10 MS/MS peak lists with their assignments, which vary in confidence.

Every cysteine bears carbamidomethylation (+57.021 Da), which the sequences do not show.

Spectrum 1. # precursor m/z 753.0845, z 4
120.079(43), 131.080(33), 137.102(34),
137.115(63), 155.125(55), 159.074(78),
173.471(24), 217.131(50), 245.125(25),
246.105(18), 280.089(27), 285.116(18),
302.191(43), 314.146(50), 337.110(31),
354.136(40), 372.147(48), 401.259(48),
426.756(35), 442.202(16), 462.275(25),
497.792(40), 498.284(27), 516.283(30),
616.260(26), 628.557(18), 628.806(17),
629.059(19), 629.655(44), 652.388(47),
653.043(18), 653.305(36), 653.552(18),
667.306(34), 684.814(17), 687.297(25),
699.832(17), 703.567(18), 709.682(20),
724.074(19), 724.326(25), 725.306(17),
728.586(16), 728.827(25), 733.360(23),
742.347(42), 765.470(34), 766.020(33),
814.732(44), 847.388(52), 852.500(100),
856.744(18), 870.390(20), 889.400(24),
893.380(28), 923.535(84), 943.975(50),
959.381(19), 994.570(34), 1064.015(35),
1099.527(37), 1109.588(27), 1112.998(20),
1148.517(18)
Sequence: TGSGS(ph)PFAGNS(ph)PAR(+10)EGEQDAASLK(+8)DVFK(+8)
Confidence: fairly confident
Alternatives: TGS(ph)GSPFAGNS(ph)PAR(+10)EGEQDAASLK(+8)DVFK(+8) - doubtful
Too few site-determining ions to place the modification firmly.
Modifications: phosphorylation on S5, phosphorylation on S11, a heavy SILAC label on R14, a heavy SILAC label on K24 and a heavy SILAC label on K28 | Bonds covered: 16 of 27 | Species: Homo sapiens
What each peak is (first sequence):
mz,ion
852.500,y7+
923.535,y8+
159.074,b2+
137.115,y1-H2O+
155.125,y1+
847.388,y23+++
217.131,int(PF-CO)
943.975,y17++
401.259,y3+
372.147,b5-H3PO4+
652.388,y5+
629.655,y17+++
302.191,y2+
120.079,imm F
742.347,y20+++
497.792,y9++
1099.527,y21-H3PO4++
426.756,y7++
1064.015,y20-H3PO4++
994.570,y9+
765.470,y6+
766.020,y21+++
131.080,a2+
516.283,y4+
1109.588,y10+
616.260,b7-H3PO4+
728.827,precursor-H3PO4++++ isotope
687.297,b8-H3PO4+
245.125,int(PF)
462.275,y8++
1112.998,y20++
959.381,b19-H3PO4++
285.116,b4-H2O+
246.105,b3+
1148.517,y21++
728.586,precursor-H3PO4++++

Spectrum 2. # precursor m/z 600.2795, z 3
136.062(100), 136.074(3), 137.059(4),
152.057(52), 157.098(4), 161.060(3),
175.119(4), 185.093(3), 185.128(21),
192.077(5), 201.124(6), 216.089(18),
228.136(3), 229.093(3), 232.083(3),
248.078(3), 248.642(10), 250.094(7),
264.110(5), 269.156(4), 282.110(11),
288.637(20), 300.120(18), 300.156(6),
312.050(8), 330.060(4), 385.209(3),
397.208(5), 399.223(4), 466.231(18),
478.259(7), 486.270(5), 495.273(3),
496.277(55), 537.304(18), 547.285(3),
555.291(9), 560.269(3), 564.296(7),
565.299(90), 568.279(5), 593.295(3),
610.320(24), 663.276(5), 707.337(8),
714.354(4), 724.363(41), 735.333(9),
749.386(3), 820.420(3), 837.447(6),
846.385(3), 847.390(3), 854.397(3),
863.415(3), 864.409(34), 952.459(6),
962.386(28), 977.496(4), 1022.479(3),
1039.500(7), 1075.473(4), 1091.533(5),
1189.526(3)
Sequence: R(+10)TES(ph)VPSDINNPVDR(+10)
Confidence: confident
Modifications: a heavy SILAC label on R1, phosphorylation on S4 and a heavy SILAC label on R15 | Bonds covered: 10 of 14 | Species: Homo sapiens
What each peak is:
mz,ion
565.299,b5-H3PO4+
496.277,y4+
724.363,y6+
864.409,b8-H3PO4+
962.386,b8+
610.320,y5+
185.128,y1+
300.120,int(PSD)
466.231,b4-H3PO4+
282.110,int(PSD-H2O)
248.642,y4++
707.337,y6-NH3+
478.259,y4-H2O+
1039.500,y9+
300.156,y2+
837.447,y7+
663.276,b5+
397.208,b3+
1091.533,b10-H3PO4+
399.223,y3+
977.496,b9-H3PO4+
1075.473,b9+
157.098,int(PS-CO)
1022.479,y9-NH3+
749.386,b7-H3PO4+
1189.526,b10+
560.269,y10-NH3++
593.295,y5-NH3+
228.136,int(IN)
229.093,int(NN)
820.420,y7-NH3+
185.093,int(PS)

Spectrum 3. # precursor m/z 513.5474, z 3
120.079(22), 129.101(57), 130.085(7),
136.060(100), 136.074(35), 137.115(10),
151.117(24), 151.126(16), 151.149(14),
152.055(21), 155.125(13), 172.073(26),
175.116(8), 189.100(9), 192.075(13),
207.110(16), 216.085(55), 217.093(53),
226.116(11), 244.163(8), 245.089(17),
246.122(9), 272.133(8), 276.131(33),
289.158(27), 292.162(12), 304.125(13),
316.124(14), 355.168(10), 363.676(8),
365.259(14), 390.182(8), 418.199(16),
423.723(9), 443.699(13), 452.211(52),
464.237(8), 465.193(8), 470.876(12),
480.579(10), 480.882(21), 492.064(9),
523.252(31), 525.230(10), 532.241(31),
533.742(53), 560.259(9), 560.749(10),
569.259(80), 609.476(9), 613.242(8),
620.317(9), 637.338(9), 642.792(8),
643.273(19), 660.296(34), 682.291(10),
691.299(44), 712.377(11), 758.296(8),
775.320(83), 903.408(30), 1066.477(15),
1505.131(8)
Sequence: S(ph)SFAYKDQNENR
Confidence: tentative
Alternatives: SS(ph)FAYKDQNENR - tentative
Too few site-determining ions to place the modification firmly.
Species: Homo sapiens
What each peak is (first sequence):
mz,ion
775.320,y6+
569.259,y9++
533.742,y8++
452.211,y7++
136.074,imm Y
660.296,y5+
532.241,y4+
903.408,y7+
289.158,y2+
120.079,imm F
480.882,precursor-H3PO4+++
643.273,y5-NH3+
418.199,y3+
1066.477,y8+
304.125,b3-H3PO4+
443.699,y7-NH3++
292.162,int(YK)
525.230,y8-NH3++
560.749,y9-NH3++
560.259,y9-H2O++
272.133,y2-NH3+
175.116,y1+
758.296,y6-NH3+
642.792,y10++

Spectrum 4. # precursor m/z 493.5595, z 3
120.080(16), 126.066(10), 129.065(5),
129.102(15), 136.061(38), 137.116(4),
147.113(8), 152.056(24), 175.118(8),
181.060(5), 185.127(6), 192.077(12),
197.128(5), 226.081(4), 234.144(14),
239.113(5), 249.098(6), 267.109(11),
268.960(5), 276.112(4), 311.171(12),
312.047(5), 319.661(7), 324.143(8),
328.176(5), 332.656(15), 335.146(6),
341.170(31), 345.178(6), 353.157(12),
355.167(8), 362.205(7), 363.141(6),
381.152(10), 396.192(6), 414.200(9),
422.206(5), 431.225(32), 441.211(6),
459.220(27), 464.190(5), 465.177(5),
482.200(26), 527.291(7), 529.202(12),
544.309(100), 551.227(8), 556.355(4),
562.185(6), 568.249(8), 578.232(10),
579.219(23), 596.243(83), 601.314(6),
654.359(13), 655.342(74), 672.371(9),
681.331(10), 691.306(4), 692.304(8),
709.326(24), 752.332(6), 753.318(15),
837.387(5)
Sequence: NTHENIQLS(ph)QSK
Confidence: confident
Modifications: phosphorylation on S9 | Bonds covered: 9 of 11 | Species: Homo sapiens
What each peak is:
mz,ion
544.309,y5-H3PO4+
596.243,b5+
431.225,y4-H3PO4+
482.200,b4+
709.326,b6+
579.219,b5-NH3+
753.318,y6-NH3+
129.102,y1-H2O+
234.144,y2+
529.202,y4+
353.157,b3+
267.109,int(HE)
681.331,a6+
381.152,int(HEN)
578.232,b5-H2O+
672.371,y6-H3PO4+
692.304,b6-NH3+
568.249,a5+
147.113,y1+
355.167,b6++
362.205,y3+
363.141,int(HEN-H2O)
752.332,y6-H2O+
335.146,b3-H2O+
345.178,y3-NH3+
249.098,int(HE-H2O)
465.177,b4-NH3+
464.190,b4-H2O+
239.113,int(TH)
837.387,b7+

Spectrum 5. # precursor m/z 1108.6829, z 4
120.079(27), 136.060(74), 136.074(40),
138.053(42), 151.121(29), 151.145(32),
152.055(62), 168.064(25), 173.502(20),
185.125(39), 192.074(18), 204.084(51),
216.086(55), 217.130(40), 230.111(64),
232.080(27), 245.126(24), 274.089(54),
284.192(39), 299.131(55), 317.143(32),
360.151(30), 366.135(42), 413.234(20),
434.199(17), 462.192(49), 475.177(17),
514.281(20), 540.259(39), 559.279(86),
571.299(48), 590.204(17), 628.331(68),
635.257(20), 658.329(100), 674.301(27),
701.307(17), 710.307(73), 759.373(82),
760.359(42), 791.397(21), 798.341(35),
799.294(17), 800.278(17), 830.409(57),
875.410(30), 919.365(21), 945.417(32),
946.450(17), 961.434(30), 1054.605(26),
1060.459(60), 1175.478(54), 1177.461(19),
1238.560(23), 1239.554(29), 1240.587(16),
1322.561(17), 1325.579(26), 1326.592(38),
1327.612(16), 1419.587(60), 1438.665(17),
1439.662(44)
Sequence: no reliable match

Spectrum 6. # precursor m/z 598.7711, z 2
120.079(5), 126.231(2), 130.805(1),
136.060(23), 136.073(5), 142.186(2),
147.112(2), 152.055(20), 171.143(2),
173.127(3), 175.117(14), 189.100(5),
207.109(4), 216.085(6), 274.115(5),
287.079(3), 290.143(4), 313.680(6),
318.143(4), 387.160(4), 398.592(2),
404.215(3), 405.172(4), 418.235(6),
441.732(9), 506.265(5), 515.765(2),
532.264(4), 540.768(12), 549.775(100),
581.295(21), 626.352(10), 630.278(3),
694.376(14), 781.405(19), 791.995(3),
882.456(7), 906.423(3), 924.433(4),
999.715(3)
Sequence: S(ph)FTSLYKDR
Confidence: confident
Modifications: phosphorylation on S1 | Bonds covered: 7 of 8 | Species: Homo sapiens
What each peak is:
mz,ion
549.775,precursor-H3PO4++
581.295,y4+
781.405,y6+
175.117,y1+
694.376,y5+
441.732,y7++
882.456,y7+
418.235,y3+
120.079,imm F
506.265,y8-H2O++
136.073,imm Y
924.433,b8-H3PO4+
290.143,y2+
318.143,b3-H3PO4+
405.172,b4-H3PO4+
287.079,a2+

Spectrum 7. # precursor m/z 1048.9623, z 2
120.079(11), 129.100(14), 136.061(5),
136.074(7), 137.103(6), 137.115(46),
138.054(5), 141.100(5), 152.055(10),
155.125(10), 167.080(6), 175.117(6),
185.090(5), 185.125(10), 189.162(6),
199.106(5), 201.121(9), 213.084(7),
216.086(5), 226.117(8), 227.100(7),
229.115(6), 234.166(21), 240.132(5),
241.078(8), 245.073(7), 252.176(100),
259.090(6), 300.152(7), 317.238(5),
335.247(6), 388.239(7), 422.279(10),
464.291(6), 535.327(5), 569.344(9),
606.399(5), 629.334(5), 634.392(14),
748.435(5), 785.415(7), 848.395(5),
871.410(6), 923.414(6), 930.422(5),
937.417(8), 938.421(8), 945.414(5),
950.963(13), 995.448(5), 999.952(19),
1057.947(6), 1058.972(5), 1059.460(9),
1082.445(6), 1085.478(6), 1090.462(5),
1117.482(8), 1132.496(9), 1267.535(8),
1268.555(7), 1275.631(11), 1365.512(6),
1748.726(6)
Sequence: K(+8)VVEAVNS(ph)DS(ph)DSEFGIPK(+8)
Confidence: leaning
Alternatives: K(+8)VVEAVNS(ph)DSDS(ph)EFGIPK(+8) - doubtful; K(+8)VVEAVNSDS(ph)DS(ph)EFGIPK(+8) - doubtful
Too few site-determining ions to place the modification firmly.
Species: Homo sapiens
What each peak is (first sequence):
mz,ion
252.176,y2+
137.115,y1-H2O+
234.166,y2-H2O+
999.952,precursor-H3PO4++
634.392,b6+
120.079,imm F
422.279,y4+
155.125,y1+
569.344,y5+
785.415,y7+
300.152,int(VEA)
335.247,b3+
1365.512,y12-H3PO4+
464.291,b4+
535.327,b5+
748.435,b7+
606.399,a6+
317.238,b3-H2O+

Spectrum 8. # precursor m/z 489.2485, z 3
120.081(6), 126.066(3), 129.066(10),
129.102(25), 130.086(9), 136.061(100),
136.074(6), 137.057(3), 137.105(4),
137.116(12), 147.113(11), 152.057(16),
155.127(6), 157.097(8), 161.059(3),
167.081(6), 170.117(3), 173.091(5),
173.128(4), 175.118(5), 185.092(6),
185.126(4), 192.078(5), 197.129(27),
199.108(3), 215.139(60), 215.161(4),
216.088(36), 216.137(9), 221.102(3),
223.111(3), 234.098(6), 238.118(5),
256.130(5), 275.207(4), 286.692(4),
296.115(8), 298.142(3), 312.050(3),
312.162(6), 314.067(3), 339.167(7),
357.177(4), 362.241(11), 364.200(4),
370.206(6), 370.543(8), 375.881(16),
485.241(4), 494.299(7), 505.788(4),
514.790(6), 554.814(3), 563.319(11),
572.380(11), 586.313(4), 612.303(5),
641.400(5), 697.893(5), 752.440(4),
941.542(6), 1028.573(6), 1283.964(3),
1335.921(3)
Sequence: EIPSATQS(ph)PISKK
Confidence: fairly confident
Modifications: phosphorylation on S8 | Bonds covered: 5 of 12 | Species: Homo sapiens
What each peak is:
mz,ion
215.139,a2+
129.102,y1-H2O+
362.241,y3+
572.380,y5+
147.113,y1+
563.319,y11-H3PO4++
130.086,y1-NH3+
941.542,y9-H3PO4+
1028.573,y10-H3PO4+
514.790,y10-H3PO4++
238.118,int(PSA-H2O)
256.130,int(PSA)
612.303,y11++
641.400,y6-H3PO4+
275.207,y2+
357.177,int(PSAT)
286.692,y5++
485.241,int(PSATQ)

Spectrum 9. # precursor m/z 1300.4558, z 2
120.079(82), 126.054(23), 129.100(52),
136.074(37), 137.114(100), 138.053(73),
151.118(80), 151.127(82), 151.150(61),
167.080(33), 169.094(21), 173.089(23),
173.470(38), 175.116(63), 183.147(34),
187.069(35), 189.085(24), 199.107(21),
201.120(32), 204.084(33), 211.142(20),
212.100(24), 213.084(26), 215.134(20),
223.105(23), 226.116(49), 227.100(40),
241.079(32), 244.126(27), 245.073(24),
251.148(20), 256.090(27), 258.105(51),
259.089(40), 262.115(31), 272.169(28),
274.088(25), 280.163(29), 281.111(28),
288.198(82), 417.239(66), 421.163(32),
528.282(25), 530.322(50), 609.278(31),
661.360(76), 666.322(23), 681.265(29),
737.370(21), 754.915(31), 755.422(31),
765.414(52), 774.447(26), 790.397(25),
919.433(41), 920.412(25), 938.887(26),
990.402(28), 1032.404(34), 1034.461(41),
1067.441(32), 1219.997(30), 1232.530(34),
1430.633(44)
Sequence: TAAGEYDS(ph)VS(ph)ES(ph)EDEEMLEIR
Confidence: fairly confident
Alternatives: TAAGEY(ph)DSVS(ph)ES(ph)EDEEMLEIR - doubtful
Too few site-determining ions to place the modification firmly.
Modifications: phosphorylation on S8, phosphorylation on S10 and phosphorylation on S12 | Bonds covered: 10 of 20 | Species: Homo sapiens
What each peak is (first sequence):
mz,ion
288.198,y2+
661.360,y5+
417.239,y3+
175.116,y1+
258.105,int(AGE)
530.322,y4+
226.116,b3-H2O+
919.433,y7+
1034.461,y8+
136.074,imm Y
1232.530,y10-H3PO4+
421.163,int(AGEY)
244.126,b3+
790.397,y6+
173.089,b2+

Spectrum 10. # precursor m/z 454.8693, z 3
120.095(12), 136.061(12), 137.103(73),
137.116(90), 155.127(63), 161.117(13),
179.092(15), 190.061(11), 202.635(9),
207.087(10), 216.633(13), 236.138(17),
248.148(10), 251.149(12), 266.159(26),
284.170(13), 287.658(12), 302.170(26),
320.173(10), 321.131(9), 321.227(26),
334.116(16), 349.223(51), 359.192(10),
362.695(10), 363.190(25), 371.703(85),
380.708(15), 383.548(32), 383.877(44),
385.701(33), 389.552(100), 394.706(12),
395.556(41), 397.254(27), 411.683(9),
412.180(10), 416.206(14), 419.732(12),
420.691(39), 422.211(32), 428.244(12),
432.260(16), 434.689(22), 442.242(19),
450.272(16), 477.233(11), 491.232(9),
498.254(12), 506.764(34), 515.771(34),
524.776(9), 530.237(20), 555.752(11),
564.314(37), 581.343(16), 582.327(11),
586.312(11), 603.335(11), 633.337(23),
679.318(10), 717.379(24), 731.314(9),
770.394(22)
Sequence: R(+10)S(ph)LTNS(ph)HLEK(+8)
Confidence: confident
Modifications: a heavy SILAC label on R1, phosphorylation on S2, phosphorylation on S6 and a heavy SILAC label on K10 | Bonds covered: 4 of 9 | Species: Homo sapiens
What each peak is:
mz,ion
137.116,y1-H2O+
155.127,y1+
349.223,b3-H3PO4+
564.314,b5-H3PO4+
422.211,precursor-H3PO4+++
397.254,y3+
266.159,y2-H2O+
302.170,y5-H3PO4++
717.379,y6-H3PO4+
434.689,b7-H3PO4++
530.237,b4-H2O+
236.138,b2-H3PO4+
334.116,b2+
450.272,b4-H3PO4+
284.170,y2+
603.335,y5-H3PO4+
555.752,b9-H3PO4++
359.192,y6-H3PO4++
731.314,b6-H3PO4+
491.232,b8-H3PO4++

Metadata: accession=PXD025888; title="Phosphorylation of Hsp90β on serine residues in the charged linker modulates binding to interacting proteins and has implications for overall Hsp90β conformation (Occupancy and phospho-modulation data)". Derived from Homo sapiens. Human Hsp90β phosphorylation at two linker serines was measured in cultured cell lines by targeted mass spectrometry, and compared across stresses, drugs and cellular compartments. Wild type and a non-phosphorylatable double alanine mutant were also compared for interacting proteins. Data were collected on Orbitrap Fusion.